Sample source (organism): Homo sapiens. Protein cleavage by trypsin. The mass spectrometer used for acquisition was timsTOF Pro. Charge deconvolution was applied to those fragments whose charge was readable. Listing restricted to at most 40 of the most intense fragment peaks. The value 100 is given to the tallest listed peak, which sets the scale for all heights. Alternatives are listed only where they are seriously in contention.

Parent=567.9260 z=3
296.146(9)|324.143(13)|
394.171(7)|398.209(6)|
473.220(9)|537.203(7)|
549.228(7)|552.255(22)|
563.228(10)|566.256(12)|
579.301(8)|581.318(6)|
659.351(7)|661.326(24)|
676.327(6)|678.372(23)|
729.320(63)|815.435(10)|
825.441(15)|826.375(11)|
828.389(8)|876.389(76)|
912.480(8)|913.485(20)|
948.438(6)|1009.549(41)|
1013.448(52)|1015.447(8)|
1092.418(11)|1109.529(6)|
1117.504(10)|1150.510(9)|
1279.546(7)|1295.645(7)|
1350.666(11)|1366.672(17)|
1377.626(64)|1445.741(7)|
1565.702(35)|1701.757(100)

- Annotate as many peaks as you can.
  y4 566.256, y5 +Y 729.320, y6 +F 876.389, y7 +H 1013.448, y8 +H 1150.510, y9 +E 1279.546, b2 +HW 324.143, b4 +VE 552.255, b6 +HH 826.375, y4-NH3 549.228, a2 296.146, parent 1701.757, internal-HFYD 563.228

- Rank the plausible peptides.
  HWVEHHFYDFER, 0.99

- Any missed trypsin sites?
  Zero.

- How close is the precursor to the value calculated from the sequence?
  The error is +4.5 ppm, given a calculated m/z of 567.9234.

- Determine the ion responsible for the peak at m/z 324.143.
  Peak at m/z 324.143, assigned b2: the first 2 residues (HW), charge 1+.